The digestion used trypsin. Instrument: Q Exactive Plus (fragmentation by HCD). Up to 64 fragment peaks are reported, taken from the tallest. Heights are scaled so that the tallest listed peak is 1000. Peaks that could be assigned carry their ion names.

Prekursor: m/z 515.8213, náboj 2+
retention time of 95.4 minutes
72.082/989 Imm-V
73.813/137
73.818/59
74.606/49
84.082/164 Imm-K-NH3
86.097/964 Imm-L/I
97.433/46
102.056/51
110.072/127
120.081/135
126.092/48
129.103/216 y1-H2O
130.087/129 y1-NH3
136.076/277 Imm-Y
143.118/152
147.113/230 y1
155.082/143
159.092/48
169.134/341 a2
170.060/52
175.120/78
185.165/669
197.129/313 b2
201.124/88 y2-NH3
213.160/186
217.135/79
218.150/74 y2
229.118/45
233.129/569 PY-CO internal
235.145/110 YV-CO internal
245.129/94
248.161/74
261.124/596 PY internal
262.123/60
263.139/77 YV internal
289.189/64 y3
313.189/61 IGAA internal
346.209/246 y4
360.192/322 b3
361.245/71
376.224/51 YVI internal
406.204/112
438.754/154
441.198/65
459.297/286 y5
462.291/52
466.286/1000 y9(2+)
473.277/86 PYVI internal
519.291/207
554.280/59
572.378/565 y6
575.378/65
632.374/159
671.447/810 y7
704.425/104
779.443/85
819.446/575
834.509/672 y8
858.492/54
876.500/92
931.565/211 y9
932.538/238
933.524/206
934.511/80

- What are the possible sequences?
  VPYVIIGAAK (0.99)
Further peaks fit a co-eluting peptide: VLDELTLTK, charge 2, m/z 516.31; its peaks: 213.16 (b2); 248.16 (y2); 361.25 (y3); 462.29 (y4); 575.38 (y5); 704.43 (y6); 819.45 (y7); 932.54 (y8)